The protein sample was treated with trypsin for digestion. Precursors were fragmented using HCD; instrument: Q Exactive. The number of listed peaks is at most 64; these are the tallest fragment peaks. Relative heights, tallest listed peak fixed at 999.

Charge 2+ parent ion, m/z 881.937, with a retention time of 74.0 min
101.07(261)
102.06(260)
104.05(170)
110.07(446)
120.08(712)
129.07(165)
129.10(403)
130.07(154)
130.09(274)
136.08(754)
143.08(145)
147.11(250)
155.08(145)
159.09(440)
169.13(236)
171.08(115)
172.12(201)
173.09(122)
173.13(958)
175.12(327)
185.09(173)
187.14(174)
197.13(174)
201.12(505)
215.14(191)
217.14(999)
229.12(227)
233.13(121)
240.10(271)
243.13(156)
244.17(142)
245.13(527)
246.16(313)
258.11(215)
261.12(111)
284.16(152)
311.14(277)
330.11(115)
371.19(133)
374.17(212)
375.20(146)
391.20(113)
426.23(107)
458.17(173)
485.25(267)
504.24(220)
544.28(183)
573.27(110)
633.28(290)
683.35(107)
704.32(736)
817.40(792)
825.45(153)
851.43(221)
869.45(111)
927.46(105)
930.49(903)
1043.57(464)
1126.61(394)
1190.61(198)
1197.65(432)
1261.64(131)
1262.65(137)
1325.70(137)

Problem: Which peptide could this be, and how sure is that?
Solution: MLEQAM[Oxidation]ILLAEEEAR
Match probability: 99%
Alternative assignments: n/a

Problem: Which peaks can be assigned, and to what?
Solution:
m/z 175.12: y1
m/z 246.16: y2
m/z 375.20: y3
m/z 504.24: y4
m/z 633.28: y5
m/z 704.32: y6
m/z 817.40: y7
m/z 930.49: y8
m/z 1043.57: y9
m/z 1190.61: y10
m/z 1261.64: y11
m/z 245.13: b2
m/z 374.17: b3
m/z 573.27: b5
m/z 1126.61: y10-CH4SO
m/z 1197.65: y11-CH4SO
m/z 1325.70: y12-CH4SO
m/z 217.14: a2
m/z 371.19: int. LEQ
m/z 101.07: imm Q
m/z 102.06: imm E
m/z 104.05: imm M
m/z 1262.65: y11 13C

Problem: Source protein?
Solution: IP13321p (Dmel\CG15784, Q9W4C1), residues 66 to 80.

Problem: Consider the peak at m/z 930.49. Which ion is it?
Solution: The peak at m/z 930.49 is the ion y8, which here means the last 8 residues (LLAEEEAR), charge 1+.

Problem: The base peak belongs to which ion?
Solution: The ion at m/z 217.14 is a2, corresponding to the first 2 residues (ML), charge 1+, minus CO.